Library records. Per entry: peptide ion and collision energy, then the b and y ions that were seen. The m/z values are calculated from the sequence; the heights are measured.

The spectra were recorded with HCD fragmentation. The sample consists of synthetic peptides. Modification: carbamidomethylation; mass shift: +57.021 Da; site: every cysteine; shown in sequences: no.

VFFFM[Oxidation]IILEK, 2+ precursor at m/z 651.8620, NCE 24
- 147.113=13 y_1
- 247.144=69 b_2
- 276.155=10 y_2
- 389.239=17 y_3
- 394.213=14 b_3
- 502.324=8 y_4
- 528.794=51 y_8++
- 602.328=16 y_9++
- 615.408=11 y_5
- 688.316=3 b_5
- 762.443=25 y_6
- 801.400=3 b_6
- 909.511=48 y_7
- 914.484=4 b_7
- 1056.580=100 y_8
- 1203.648=11 y_9

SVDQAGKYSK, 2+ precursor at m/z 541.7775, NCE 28
- 147.113=27 y_1
- 187.108=40 b_2
- 234.145=18 y_2
- 302.135=11 b_3
- 391.214=7 y_7++
- 397.208=12 y_3
- 448.727=67 y_8++
- 498.261=6 y_9++
- 501.230=6 b_5
- 582.325=23 y_5
- 653.362=37 y_6
- 781.420=17 y_7
- 849.410=5 b_8
- 896.447=100 y_8
- 936.442=8 b_9

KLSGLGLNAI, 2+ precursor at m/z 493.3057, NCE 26
- 132.102=55 y_1
- 203.139=37 y_2
- 242.186=10 b_2
- 317.182=10 y_3
- 329.218=7 b_3
- 335.218=5 b_7++
- 386.240=3 b_4
- 392.240=28 b_8++
- 427.758=39 b_9++
- 487.287=3 y_5
- 499.324=30 b_5
- 556.345=25 b_6
- 657.393=2 y_7
- 669.429=48 b_7
- 744.425=3 y_8
- 783.472=100 b_8
- 854.509=93 b_9

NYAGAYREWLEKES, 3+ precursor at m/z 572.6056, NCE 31
- 106.050=2 y_1
- 278.114=51 b_2
- 349.151=25 b_3
- 363.187=45 y_3
- 492.230=18 y_4
- 538.772=5 y_8++
- 556.251=1 b_9++
- 605.314=7 y_5
- 620.304=19 y_9++
- 655.822=7 y_10++
- 677.315=3 b_11++
- 684.333=87 y_11++
- 719.852=100 y_12++
- 791.393=5 y_6
- 801.383=6 y_13++
- 1076.537=64 y_8
- 1239.600=5 y_9

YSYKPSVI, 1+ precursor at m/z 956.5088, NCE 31
- 231.170=25 y_2
- 251.103=53 b_2
- 414.166=20 b_3
- 415.255=100 y_4
- 542.261=36 b_4
- 543.350=54 y_5
- 639.314=35 b_5
- 726.346=15 b_6
- 825.414=48 b_7

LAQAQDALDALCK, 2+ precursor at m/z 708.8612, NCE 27
- 147.113=15 y_1
- 185.128=39 b_2
- 307.143=54 y_2
- 313.187=92 b_3
- 384.224=44 b_4
- 420.228=24 y_3
- 491.265=37 y_4
- 512.283=16 b_5
- 517.253=5 y_9++
- 552.771=3 y_10++
- 606.292=59 y_5
- 616.801=50 y_11++
- 627.310=11 b_6
- 652.319=18 y_12++
- 698.347=8 b_7
- 719.376=41 y_6
- 790.413=43 y_7
- 811.431=4 b_8
- 905.440=81 y_8
- 926.458=5 b_9
- 997.495=5 b_10
- 1033.498=62 y_9
- 1104.535=100 y_10
- 1110.579=3 b_11
- 1232.594=12 y_11
- 1270.610=1 b_12
- 1303.631=5 y_12